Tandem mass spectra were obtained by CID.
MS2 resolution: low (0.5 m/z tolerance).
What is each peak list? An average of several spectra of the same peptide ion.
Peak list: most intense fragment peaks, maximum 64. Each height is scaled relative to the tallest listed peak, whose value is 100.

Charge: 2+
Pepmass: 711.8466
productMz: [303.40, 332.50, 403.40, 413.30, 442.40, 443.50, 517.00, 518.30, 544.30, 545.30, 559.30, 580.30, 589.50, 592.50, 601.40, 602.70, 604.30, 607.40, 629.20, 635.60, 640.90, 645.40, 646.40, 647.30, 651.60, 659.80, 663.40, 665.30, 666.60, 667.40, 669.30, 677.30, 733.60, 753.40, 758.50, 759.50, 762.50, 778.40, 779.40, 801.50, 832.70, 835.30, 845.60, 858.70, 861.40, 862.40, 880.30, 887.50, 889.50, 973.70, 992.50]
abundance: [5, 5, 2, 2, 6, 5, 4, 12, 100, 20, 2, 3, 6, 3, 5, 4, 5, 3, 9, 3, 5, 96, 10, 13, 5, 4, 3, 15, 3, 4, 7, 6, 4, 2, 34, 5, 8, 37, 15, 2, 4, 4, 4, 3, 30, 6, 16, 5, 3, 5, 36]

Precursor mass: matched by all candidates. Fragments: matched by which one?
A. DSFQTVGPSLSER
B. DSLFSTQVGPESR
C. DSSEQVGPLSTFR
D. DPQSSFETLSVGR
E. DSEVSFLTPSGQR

E
b and y ions matched: 1 for A, 3 for B, 1 for C, 0 for D and 9 for E.

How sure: confident
Ion assignments:
  413.30 b4-H2O
  518.30 b5
  544.30 y5
  545.30 y5+i
  645.40 y6
  646.40 y6+i
  647.30 b6-H2O
  665.30 b6
  758.50 y7
  759.50 y7+i
  778.40 b7
  779.40 b7+i
  861.40 b8-H2O
  862.40 b8-H2O+i
  887.50 y8-H2O
  992.50 y9